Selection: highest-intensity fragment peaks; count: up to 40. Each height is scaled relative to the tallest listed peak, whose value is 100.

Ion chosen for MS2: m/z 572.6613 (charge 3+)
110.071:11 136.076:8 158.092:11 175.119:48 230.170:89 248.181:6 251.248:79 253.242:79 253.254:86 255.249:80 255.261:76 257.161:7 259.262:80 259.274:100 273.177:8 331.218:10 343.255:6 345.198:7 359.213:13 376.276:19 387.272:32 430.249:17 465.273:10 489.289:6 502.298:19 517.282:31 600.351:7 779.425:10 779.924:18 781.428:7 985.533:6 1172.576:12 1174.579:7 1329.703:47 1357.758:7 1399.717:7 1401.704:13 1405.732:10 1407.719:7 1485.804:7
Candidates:
#1 (+229.16)-Q(+0.98)ASPQK(+229.16)DDLVR (confidence 0.99)
Mods: a TMT 6/10/11-plex tag on the N-terminus, deamidation on Q1 and a TMT 6/10/11-plex tag on K6; Elemental formula: C68[13C]8H128N18[15N]2O24; Calculated mass: 1714.9619 Da; Mass error: +0.1 ppm; Explained intensity: 31%; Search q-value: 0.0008; Protein: Vitellogenin (MGAL_10B083961, A0A8B6F3S5); Observed mass: 1714.962 Da; Order taken from the database: P4-D7, L9-V10
Peak labels: 230.170 intact tag, 175.119 y1, 1329.703 b8, 387.272 y3, 517.282 b3, 502.298 y4, 430.249 b2, 359.213 b1, 158.092 y1-NH3, 331.218 a1, 1357.758 y10, 257.161 y2-NH3, 600.351 y8(2+), 489.289 a3

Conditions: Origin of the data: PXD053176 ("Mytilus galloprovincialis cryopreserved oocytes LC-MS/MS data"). Sampled organism(s): Mytilus galloprovincialis. Conditions of this sample: material: oocytes; multiplexed conditions: seawater control, DMSO 1.5 M, ethylene glycol 1.5 M, each cryoprotectant with flash freezing or monitored slow freezing; fraction: 3. Digestion of the proteins employed trypsin. Analysis was carried out on LTQ Orbitrap Elite.